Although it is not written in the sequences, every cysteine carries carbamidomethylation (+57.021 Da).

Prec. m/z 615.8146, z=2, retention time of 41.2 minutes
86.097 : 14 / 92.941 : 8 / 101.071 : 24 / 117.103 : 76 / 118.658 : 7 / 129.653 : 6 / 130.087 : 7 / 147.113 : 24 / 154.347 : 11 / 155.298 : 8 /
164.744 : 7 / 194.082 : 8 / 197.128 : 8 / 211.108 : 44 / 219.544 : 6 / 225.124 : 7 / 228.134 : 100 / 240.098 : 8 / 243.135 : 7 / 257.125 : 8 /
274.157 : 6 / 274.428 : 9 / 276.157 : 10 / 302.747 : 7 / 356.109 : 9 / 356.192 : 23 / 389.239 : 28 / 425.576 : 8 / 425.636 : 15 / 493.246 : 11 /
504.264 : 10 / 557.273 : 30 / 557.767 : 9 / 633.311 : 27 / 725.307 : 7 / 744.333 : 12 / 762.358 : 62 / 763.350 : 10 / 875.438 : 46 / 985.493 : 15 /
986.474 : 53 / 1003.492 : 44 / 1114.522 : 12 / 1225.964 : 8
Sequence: VQQIEEDLEK [confident]
Mass error: +0.6 ppm; Share of listed intensity explained: 73%; Bond coverage: 8 of 9; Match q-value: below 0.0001; Protein's organism: Drosophila melanogaster; Neutral mass: 1229.615 Da; Order not shown by the fragments: V1-Q2
Labelled peaks: 147.113 y1, 276.157 y2, 389.239 y3, 504.264 y4, 633.311 y5, 762.358 y6, 875.438 y7, 1003.492 y8, 228.134 b2, 356.192 b3, 130.087 y1-17, 744.333 y6-18, 985.493 y8-18, 986.474 y8-17, 493.246 y8-18^2+, 1114.522 y9-17, 557.273 y9-18^2+, 557.767 y9-17^2+, 211.108 b2-17, 225.124 int. IE-18, 243.135 int. IE, 257.125 int. QQ, 86.097 imm. L/I, 101.071 imm. Q

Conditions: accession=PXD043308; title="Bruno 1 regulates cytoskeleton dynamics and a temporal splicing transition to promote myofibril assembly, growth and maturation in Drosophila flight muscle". Sample species: Drosophila melanogaster. The study examines how the CELF family RNA-binding protein Bruno 1 (Bru1) controls myofibril assembly, growth and maturation and a developmental splicing transition in Drosophila indirect flight muscle. Whole-proteome label-free mass spectrometry compared control (w1118) and bru1 mutant (bru1M2) flight muscle at 72 h after puparium formation and in 1-day adults, with 4 biological replicates per genotype, alongside mRNA-Seq. Sample details: material: flight muscle. Proteins were digested with trypsin. How were the spectra acquired? On Q Exactive HF, using HCD.